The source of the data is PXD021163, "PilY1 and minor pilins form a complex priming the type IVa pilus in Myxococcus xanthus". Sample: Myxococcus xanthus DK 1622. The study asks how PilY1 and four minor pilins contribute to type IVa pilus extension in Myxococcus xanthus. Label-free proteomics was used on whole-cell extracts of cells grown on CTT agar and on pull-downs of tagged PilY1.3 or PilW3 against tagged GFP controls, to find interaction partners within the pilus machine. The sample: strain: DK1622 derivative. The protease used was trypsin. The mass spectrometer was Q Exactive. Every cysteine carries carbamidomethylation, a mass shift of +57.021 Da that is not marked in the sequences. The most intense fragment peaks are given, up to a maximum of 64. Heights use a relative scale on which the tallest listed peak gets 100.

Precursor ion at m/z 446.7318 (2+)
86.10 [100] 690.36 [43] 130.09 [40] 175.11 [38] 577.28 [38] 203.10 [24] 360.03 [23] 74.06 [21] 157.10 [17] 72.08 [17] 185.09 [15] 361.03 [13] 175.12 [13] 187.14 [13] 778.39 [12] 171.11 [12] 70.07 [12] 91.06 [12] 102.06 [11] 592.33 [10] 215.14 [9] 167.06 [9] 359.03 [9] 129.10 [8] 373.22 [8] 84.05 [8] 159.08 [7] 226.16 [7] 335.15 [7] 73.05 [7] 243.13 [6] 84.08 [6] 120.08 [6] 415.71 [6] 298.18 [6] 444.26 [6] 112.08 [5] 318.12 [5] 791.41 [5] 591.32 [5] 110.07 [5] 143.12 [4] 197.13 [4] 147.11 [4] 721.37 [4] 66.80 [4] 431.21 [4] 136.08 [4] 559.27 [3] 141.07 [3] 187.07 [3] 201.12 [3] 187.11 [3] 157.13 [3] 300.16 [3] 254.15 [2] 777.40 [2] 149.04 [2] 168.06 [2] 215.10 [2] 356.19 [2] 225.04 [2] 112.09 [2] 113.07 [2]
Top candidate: TTLELCR
Posterior probability: 99%
Could also be: none
Mods: only the fixed ones; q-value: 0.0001; From protein: Succinyl-diaminopimelate desuccinylase (MXAN_6777, Q1CXH9); Residues: 13-19; Protein's organism: Myxococcus xanthus; Neutral mass: 891.449 Da
Marked peaks:
175.12: y1
335.15: y2
577.28: y4
690.36: y5
791.41: y6
203.10: b2
318.12: y2-17
431.21: y3-17
559.27: y4-18
185.09: b2-18
298.18: b3-18
74.06: a1
175.11: a2
187.14: int(TL-28)
197.13: int(TL-18)
215.14: int(TL)
243.13: int(LE)
84.05: imm. E-18
86.10: imm. L/I
102.06: imm. E
112.09: imm. R-17